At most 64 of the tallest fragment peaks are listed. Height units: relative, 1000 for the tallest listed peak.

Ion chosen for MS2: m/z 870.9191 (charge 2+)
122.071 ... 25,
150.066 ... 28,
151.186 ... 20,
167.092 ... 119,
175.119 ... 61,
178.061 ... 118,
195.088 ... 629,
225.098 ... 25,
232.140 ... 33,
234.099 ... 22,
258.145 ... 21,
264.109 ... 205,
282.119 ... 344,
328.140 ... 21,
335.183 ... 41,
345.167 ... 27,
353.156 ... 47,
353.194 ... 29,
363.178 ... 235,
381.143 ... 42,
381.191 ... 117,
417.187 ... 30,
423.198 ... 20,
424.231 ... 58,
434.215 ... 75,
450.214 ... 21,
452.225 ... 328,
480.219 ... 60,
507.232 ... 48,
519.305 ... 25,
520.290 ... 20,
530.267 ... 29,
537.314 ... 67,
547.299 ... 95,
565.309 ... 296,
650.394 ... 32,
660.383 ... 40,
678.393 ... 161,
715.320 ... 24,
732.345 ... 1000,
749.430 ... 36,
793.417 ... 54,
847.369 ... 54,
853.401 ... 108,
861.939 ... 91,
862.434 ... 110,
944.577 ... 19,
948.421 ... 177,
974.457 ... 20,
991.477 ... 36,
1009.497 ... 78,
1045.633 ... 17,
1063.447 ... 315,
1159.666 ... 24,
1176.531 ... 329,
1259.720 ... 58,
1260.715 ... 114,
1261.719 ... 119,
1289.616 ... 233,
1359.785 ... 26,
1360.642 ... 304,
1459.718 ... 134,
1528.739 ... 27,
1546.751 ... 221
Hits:
1) GHSVALLDTDPQGSMGR | very high, 99%
PTMs: none | Elemental formula: C71H117N23O26S | Precursor error: -1.4 ppm | Intensity explained: 82% | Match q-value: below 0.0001 | Order not shown by the fragments: G1-H2, P11-Q12
Peaks accounted for: y7+ at 732.345 | b2+ at 195.088 | b3+ at 282.119 | y11+ at 1176.531 | b5+ at 452.225 | y10+ at 1063.447 | y13+ at 1360.642 | b6+ at 565.309 | y3+ at 363.178 | y12+ at 1289.616 | y15+ at 1546.751 | b3-H2O+ at 264.109 | y9+ at 948.421 | b7+ at 678.393 | y14+ at 1459.718 | a2+ at 167.092 | b4+ at 381.191 | b6-H2O+ at 547.299 | b10+ at 1009.497 | b5-H2O+ at 434.215 | a6+ at 537.314 | y1+ at 175.119 | a5+ at 424.231 | b8+ at 793.417 | y8+ at 847.369 | y5+ at 507.232 | b7-H2O+ at 660.383 | b10-H2O+ at 991.477 | y2+ at 232.140 | a7+ at 650.394 | a4+ at 353.194 | y3-H2O+ at 345.167 | y15-H2O+ at 1528.739 | internal HS at 225.098 | y7-NH3+ at 715.320 | y4+ at 450.214 | internal SVA at 258.145

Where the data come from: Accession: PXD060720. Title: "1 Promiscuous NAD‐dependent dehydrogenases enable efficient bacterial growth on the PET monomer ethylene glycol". The sample comes from Paracoccus denitrificans SD1. Recorded for this sample: material: cells. Proteolysis: trypsin. The instrument in this experiment was Orbitrap Exploris 480; ions were fragmented by HCD.